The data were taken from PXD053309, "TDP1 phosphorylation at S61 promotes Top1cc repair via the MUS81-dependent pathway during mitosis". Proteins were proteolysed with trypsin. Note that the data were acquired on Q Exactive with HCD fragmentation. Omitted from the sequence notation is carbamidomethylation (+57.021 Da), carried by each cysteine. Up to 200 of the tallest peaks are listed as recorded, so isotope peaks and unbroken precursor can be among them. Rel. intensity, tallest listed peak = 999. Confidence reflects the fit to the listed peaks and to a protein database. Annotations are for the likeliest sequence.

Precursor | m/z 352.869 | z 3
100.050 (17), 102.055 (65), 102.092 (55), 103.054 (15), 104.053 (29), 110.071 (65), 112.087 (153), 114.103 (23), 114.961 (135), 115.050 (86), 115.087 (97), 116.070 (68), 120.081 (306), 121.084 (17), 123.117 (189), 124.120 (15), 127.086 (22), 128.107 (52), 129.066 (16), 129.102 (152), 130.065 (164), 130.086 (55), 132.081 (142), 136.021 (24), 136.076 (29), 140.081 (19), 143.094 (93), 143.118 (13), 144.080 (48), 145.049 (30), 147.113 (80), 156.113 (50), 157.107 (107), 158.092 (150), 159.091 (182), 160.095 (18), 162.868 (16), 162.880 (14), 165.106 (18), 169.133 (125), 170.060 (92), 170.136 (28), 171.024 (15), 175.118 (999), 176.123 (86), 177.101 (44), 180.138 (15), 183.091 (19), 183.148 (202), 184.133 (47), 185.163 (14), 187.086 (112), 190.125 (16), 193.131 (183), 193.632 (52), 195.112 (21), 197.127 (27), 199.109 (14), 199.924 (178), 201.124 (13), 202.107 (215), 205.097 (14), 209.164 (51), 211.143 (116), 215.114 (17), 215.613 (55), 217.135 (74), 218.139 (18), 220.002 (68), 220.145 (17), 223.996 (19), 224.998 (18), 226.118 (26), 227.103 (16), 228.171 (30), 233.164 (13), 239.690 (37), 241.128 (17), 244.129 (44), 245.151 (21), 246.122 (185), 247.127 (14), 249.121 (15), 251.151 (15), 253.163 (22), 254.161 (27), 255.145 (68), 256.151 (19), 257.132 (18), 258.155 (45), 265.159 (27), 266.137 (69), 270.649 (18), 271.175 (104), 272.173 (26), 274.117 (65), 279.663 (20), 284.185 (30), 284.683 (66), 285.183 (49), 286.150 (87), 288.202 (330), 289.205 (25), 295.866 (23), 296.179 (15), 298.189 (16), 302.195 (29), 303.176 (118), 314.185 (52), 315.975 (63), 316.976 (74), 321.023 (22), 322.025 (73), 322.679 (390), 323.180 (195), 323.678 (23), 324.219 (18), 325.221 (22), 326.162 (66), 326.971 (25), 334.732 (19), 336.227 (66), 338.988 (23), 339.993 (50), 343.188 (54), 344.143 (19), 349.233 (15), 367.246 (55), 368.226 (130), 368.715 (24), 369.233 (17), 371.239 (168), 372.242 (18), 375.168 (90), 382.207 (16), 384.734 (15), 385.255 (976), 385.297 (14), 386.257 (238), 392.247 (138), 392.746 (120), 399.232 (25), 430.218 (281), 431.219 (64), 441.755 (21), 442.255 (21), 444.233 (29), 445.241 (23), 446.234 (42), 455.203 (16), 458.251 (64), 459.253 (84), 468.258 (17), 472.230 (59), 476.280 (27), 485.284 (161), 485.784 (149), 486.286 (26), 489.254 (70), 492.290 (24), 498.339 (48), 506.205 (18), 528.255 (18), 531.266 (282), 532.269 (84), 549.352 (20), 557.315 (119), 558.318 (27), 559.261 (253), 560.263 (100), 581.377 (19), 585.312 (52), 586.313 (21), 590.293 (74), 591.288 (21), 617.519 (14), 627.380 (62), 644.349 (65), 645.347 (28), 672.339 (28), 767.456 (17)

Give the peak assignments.
175.118 = y1 +R | 288.202 = y2 +L | 385.255 = y3 +P | 193.131 = y3^2 | 498.339 = y4 +L | 627.380 = y5 +E | 392.247 = y6^2 +R | 485.284 = y7^2 +W | 274.117 = b2 +SW | 430.218 = b3 +R | 215.613 = b3^2 | 559.261 = b4 +E | 672.339 = b5 +L | 157.107 = y1-18 | 158.092 = y1-17 | 271.175 = y2-17 | 367.246 = y3-18 | 368.226 = y3-17 | 476.280 = y7-18^2 | 246.122 = a2 | 531.266 = a4 | 644.349 = a5 | 399.232 = internal REL | 472.230 = internal WRE | 585.312 = internal WREL | 102.055 = Imm-E | 112.087 = Imm-R-17 | 159.091 = Imm-W | 160.095 = Imm-W M+1 | 176.123 = y1 M+1 | 193.632 = y3^2 M+1 | 247.127 = a2 M+1 | 289.205 = y2 M+1 | 369.233 = y3-17 M+1 | 386.257 = y3 M+1 | 392.746 = y6^2 M+1 | 431.219 = b3 M+1 | 485.784 = y7^2 M+1 | 486.286 = y7^2 M+2 | 532.269 = a4 M+1 | 560.263 = b4 M+1 | 586.313 = internal WREL M+1 | 645.347 = a5 M+1

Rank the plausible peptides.
SWRELPLR
ID confidence: very strong, 99%